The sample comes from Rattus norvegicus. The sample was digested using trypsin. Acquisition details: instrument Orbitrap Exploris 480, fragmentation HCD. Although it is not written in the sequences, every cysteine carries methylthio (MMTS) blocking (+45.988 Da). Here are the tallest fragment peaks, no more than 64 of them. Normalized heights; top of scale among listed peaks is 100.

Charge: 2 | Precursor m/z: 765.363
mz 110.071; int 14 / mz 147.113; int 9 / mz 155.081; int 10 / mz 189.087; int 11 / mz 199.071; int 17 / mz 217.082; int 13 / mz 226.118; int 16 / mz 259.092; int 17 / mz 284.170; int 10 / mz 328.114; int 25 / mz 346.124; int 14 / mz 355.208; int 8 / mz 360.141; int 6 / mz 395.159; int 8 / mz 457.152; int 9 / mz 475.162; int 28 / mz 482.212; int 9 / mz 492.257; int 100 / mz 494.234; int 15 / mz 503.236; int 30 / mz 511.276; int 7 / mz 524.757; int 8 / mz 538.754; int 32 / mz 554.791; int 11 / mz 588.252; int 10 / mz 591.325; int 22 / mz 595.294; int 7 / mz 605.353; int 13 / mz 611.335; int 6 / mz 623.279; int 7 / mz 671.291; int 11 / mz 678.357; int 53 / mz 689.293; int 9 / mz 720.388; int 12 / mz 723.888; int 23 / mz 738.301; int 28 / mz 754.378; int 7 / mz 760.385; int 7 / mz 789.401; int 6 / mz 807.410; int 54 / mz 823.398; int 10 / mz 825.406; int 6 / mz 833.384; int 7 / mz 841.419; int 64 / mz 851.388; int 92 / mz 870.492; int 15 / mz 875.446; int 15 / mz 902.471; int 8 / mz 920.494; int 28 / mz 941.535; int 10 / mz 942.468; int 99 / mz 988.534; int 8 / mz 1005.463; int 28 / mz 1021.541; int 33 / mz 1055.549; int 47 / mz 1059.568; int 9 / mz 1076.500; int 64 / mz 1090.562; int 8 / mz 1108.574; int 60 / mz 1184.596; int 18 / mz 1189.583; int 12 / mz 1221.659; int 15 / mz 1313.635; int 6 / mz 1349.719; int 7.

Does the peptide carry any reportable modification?
Modifications to report: none.

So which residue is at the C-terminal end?
It is arginine (R).

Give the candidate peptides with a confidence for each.
#1 DTEELTYSVPYGR (prob. 0.99)

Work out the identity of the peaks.
y4 = 492.257, y5 = 591.325, y6 = 678.357, y7 = 841.419, y8 = 942.468, y9 = 1055.549, y10 = 1184.596, y11 = 1313.635, b2 = 217.082, b3 = 346.124, b4 = 475.162, b5 = 588.252, b6 = 689.293, b2-H2O = 199.071, b3-H2O = 328.114, b4-H2O = 457.152, b6-H2O = 671.291, a2 = 189.087, internal EE = 259.092, internal TEE = 360.141

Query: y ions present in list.
y4, y5, y6, y7, y8, y9, y10 and y11.

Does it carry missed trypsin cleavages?
Missed sites: 0.

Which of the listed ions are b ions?
b2, b3, b4, b5 and b6.

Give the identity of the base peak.
The signal at m/z 492.257 corresponds to y4, namely the last 4 residues (PYGR), charge 1+.